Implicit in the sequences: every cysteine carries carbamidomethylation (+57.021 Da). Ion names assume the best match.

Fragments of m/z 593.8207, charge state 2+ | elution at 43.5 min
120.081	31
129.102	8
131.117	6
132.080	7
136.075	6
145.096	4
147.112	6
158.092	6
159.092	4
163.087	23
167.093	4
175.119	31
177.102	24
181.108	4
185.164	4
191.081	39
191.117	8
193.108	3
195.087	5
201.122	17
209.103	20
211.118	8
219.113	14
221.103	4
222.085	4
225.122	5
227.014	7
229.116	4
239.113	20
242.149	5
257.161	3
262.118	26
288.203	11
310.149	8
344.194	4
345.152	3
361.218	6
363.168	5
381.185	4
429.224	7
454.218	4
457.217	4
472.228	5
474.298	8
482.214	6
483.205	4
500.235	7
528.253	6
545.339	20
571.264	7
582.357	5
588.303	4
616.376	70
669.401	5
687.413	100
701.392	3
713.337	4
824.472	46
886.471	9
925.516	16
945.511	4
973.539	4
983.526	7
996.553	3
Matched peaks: 175.119 = y1, 361.218 = y3, 474.298 = y4, 545.339 = y5, 616.376 = y6, 687.413 = y7, 824.472 = y8, 925.516 = y9, 996.553 = y10, 191.081 = b1, 262.118 = b2, 363.168 = b3, 571.264 = b5, 713.337 = b7, 158.092 = y1-NH3, 257.161 = y2-NH3, 344.194 = y3-NH3, 669.401 = y7-H2O, 345.152 = b3-H2O, 482.214 = b4-H2O, 163.087 = a1, 181.108 = int. HA-CO, 201.122 = int. LS, 209.103 = int. HA, 211.118 = int. TH-CO, 221.103 = int. TH-H2O, 239.113 = int. TH, 310.149 = int. ATH, 381.185 = int. ATHA, 120.081 = immonium F
Ranked matches:
  (carb)-FATHAAALSVR, fairly high, 90%
PTMs: carbamylation on the N-terminus | Calculated mass: 1185.6255 Da | Mass error: +1.2 ppm | Explained intensity: 72% | Protein match: Splicing factor, proline- and glutamine-rich (SFPQ, P23246) | Position in protein: 366-376 | Neutral mass: 1185.627 Da | Residues the ladder does not order: S9-V10

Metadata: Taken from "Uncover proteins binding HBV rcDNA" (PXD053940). The sample was obtained from Homo sapiens. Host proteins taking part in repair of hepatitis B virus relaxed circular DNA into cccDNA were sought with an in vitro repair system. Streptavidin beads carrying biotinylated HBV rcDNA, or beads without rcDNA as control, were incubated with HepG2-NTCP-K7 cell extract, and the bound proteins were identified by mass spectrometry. The sample: strain: HepG2-NTCP-K7; material: cell extract; time: 5 min; extract: streptavidin bead pull-down, urea elution. Peptides were generated by digestion with trypsin. MS instrument: Orbitrap Exploris 480 | fragmentation: HCD.